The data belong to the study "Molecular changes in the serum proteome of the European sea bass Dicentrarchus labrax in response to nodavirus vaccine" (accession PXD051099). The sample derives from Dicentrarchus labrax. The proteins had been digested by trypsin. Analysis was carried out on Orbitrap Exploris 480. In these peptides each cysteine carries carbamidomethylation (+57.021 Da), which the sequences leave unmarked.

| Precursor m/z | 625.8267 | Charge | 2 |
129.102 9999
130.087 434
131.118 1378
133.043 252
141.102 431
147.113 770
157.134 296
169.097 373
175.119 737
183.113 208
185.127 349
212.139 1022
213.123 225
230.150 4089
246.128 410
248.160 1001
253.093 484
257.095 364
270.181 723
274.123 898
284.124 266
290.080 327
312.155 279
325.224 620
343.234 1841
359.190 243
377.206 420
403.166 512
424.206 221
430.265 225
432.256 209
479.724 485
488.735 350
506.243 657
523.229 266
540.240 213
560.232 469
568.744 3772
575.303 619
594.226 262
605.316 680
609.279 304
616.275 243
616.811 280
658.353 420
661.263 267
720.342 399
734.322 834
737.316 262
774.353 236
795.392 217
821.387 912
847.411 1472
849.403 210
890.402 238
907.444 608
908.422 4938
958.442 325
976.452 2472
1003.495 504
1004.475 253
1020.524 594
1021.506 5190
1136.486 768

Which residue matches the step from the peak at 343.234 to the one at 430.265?
The spacing of 87.031 matches serine (S), whose residue mass is 87.032.

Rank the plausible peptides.
1. TKISTN[+0.9840]VEETK, probability 99%

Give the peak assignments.
y1-H2O = 129.102, y1-NH3 = 130.087, y1 = 147.113, b2-H2O = 212.139, b2-NH3 = 213.123, b2 = 230.150, y2 = 248.160, b3-H2O = 325.224, b3 = 343.234, y3-H2O = 359.190, y3 = 377.206, b4 = 430.265, y4 = 506.243, y10++ = 575.303, y5 = 605.316, y6 = 720.342, y7 = 821.387, y8-H2O = 890.402, y8 = 908.422, b9 = 1003.495, y9-NH3 = 1004.475, y9 = 1021.506

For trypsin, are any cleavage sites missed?
Missed sites: 1, after K2.